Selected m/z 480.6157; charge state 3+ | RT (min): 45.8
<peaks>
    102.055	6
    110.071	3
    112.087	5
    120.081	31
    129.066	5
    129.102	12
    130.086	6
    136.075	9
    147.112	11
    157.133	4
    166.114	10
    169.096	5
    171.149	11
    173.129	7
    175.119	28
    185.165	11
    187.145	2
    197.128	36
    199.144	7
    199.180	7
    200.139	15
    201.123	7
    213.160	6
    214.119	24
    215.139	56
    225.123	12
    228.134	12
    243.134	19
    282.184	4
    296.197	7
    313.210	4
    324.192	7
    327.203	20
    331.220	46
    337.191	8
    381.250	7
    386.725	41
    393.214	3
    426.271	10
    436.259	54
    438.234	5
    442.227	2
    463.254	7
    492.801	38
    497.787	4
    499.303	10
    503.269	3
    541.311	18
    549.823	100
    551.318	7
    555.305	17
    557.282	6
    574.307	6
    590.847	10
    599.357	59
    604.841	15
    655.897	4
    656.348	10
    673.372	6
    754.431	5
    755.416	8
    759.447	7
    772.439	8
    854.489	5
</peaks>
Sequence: ELVNLVVVAGDRR (99%)
PTMs: none | Calculated mass: 1438.8256 Da | Mass error: -0.2 ppm | Share of listed intensity explained: 76% | Backbone bonds with an ion: 11 of 12
Fragment assignments:
<peaks>
    102.055	6 <a1>
    110.071	3 <?>
    112.087	5 <immonium R-NH3>
    120.081	31 <?>
    129.066	5 <AG internal>
    129.102	12 <?>
    130.086	6 <?>
    136.075	9 <?>
    147.112	11 <?>
    157.133	4 <?>
    166.114	10 <y2²⁺>
    169.096	5 <?>
    171.149	11 <VV-CO internal>
    173.129	7 <?>
    175.119	28 <y1>
    185.165	11 <LV-CO internal>
    187.145	2 <?>
    197.128	36 <?>
    199.144	7 <VV internal>
    199.180	7 <?>
    200.139	15 <NL-CO internal>
    201.123	7 <?>
    213.160	6 <LV internal>
    214.119	24 <VN internal>
    215.139	56 <a2>
    225.123	12 <b2-H2O>
    228.134	12 <NL internal>
    243.134	19 <b2>
    282.184	4 <?>
    296.197	7 <?>
    313.210	4 <y2-H2O>
    324.192	7 <b3-H2O>
    327.203	20 <LVN internal>
    331.220	46 <y2>
    337.191	8 <y6²⁺>
    381.250	7 <?>
    386.725	41 <y7²⁺>
    393.214	3 <?>
    426.271	10 <VNLV internal>
    436.259	54 <y8²⁺>
    438.234	5 <b4-H2O>
    442.227	2 <?>
    463.254	7 <?>
    492.801	38 <y9²⁺>
    497.787	4 <?>
    499.303	10 <?>
    503.269	3 <y4>
    541.311	18 <y10-NH3²⁺>
    549.823	100 <y10²⁺>
    551.318	7 <b5-H2O>
    555.305	17 <?>
    557.282	6 <y5-NH3>
    574.307	6 <y5>
    590.847	10 <y11-NH3²⁺>
    599.357	59 <y11²⁺>
    604.841	15 <?>
    655.897	4 <y12²⁺>
    656.348	10 <y6-NH3>
    673.372	6 <y6>
    754.431	5 <y7-H2O>
    755.416	8 <y7-NH3>
    759.447	7 <?>
    772.439	8 <y7>
    854.489	5 <y8-NH3>
</peaks>

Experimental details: The proteins were cleaved with trypsin. Instrument for these spectra: Q Exactive HF.